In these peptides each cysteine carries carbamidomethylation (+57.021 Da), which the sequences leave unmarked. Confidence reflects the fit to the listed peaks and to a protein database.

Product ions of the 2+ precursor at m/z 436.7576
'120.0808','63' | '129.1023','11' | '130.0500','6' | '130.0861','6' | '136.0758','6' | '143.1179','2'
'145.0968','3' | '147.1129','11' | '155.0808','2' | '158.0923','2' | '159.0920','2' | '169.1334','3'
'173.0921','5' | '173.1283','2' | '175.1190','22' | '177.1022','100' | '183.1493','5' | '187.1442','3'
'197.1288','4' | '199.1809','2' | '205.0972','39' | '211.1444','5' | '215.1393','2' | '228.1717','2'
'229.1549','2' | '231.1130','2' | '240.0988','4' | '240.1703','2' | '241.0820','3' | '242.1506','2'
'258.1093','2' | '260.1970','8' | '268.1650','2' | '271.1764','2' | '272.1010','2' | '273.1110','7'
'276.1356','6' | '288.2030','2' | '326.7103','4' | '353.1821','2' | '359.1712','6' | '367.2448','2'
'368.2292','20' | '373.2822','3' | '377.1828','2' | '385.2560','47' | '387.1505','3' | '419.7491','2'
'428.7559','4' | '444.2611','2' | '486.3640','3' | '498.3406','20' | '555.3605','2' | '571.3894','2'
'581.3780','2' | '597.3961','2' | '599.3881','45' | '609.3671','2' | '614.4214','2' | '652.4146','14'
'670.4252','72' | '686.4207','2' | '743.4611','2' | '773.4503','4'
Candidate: (+42.01)-SEQLILK (prob. 90%)
Mods: acetylation on the N-terminus
Calculated monoisotopic mass: 871.5015 Da
Precursor mass error: -1.0 ppm
Matched intensity: 10%
Bond coverage: 6 of 6
Identified fragments: y(1)-H2O = 129.1023, b(1) = 130.0500, y(1)-NH3 = 130.0861, y(1) = 147.1129, b(2)-H2O = 241.0820, y(2) = 260.1970, y(3) = 373.2822, b(3) = 387.1505, y(4) = 486.3640, y(5)-NH3 = 597.3961, y(5) = 614.4214, y(6) = 743.4611

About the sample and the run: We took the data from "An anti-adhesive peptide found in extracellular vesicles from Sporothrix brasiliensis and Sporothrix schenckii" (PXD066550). Sample source (organism): Sporothrix sp. Enzyme used for proteolysis: trypsin. Instrument: Orbitrap Exploris 480 (fragmentation by HCD).